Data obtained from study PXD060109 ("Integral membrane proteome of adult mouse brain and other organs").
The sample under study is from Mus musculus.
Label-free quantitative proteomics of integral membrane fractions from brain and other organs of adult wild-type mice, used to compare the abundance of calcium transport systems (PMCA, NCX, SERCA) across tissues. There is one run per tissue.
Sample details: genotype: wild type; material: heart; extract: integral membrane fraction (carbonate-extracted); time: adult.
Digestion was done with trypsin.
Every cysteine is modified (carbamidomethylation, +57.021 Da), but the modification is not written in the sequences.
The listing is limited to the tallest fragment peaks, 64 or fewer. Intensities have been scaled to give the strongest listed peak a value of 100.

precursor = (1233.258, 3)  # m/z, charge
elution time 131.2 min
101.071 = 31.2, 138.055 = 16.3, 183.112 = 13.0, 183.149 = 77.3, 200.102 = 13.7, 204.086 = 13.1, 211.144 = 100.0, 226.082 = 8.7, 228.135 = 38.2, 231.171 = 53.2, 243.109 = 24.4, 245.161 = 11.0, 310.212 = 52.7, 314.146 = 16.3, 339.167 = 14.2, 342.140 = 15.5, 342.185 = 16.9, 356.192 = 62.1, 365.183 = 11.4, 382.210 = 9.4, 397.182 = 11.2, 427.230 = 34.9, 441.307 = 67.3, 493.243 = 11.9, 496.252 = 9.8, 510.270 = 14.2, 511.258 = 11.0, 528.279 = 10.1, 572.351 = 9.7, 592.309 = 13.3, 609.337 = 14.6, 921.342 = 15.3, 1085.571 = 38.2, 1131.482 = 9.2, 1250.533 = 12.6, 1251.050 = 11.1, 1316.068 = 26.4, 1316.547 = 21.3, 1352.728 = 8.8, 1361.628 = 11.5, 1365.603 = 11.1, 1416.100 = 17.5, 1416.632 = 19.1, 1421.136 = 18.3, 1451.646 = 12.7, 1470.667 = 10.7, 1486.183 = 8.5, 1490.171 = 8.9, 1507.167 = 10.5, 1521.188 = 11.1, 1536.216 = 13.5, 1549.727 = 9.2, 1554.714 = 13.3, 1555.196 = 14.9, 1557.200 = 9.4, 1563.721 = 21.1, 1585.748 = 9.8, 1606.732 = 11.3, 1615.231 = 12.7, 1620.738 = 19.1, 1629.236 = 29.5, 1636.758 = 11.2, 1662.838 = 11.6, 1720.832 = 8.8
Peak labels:
mz,ion
101.071,immonium Q
183.149,PI-CO internal
200.102,QA internal
211.144,PI internal
228.135,b2
231.171,y2
243.109,NQ internal
310.212,PIV internal
314.146,NQA internal
339.167,b3-NH3
342.185,MPI internal
356.192,b3
427.230,b4
441.307,y4
510.270,b5-H2O
528.279,b5
572.351,y5
609.337,b6-H2O
1085.571,b10
1352.728,b13
1361.628,y12
1490.171,b27^2+
1536.216,y27^2+
1554.714,b28-H2O^2+
1555.196,b28-NH3^2+
1563.721,b28^2+
1585.748,y28^2+
1620.738,b29-NH3^2+
1629.236,b29^2+
Leading candidate: LNQATVTSNRPGLFYGQCSEICGSNHSFMPIVL (prob. 90%)
Molecular formula: C160H249N45O50S3
Calculated mass: 3696.7487 Da
Share of listed intensity explained: 65%
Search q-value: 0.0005
Measured neutral mass: 3696.752 Da
Order taken from the database: L1-N2, T7-R10, P11-L13, F14-I21, C22-S27, P30-I31, V32-L33